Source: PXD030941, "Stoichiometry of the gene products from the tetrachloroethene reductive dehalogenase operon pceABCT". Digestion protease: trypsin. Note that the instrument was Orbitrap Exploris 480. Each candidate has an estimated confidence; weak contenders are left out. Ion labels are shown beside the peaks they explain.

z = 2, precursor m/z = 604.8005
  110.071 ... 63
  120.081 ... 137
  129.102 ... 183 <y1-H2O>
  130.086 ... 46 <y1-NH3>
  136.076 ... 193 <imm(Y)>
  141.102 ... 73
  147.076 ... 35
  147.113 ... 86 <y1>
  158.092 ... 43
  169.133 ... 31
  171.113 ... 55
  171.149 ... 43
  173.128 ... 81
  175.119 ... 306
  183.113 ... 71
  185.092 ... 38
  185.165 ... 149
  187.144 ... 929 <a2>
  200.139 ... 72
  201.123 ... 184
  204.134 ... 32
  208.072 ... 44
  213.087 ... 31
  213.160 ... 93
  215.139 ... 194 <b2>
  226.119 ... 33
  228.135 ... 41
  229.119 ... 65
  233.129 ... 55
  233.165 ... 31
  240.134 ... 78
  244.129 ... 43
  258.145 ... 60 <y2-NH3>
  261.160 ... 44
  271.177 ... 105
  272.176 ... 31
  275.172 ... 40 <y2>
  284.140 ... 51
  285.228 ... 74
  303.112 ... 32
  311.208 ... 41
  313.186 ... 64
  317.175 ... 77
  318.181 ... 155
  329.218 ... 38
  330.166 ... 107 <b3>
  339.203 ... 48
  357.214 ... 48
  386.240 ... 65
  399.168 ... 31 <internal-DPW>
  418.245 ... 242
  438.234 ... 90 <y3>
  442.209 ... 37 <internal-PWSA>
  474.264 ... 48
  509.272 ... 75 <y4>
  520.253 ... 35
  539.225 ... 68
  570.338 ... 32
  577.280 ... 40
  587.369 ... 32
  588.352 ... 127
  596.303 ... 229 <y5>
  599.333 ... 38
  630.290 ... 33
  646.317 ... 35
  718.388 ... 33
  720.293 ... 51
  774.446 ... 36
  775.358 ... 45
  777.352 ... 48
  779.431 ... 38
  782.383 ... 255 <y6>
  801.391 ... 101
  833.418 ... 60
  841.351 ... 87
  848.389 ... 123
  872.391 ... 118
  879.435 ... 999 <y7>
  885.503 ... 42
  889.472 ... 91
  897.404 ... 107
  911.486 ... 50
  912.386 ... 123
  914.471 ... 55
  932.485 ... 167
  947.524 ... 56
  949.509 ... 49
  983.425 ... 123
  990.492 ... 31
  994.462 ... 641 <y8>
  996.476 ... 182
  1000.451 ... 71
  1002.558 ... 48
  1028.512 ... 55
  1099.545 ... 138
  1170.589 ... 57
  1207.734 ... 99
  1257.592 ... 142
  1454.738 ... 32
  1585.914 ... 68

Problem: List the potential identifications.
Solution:
- TIDPWSAYQK [confident]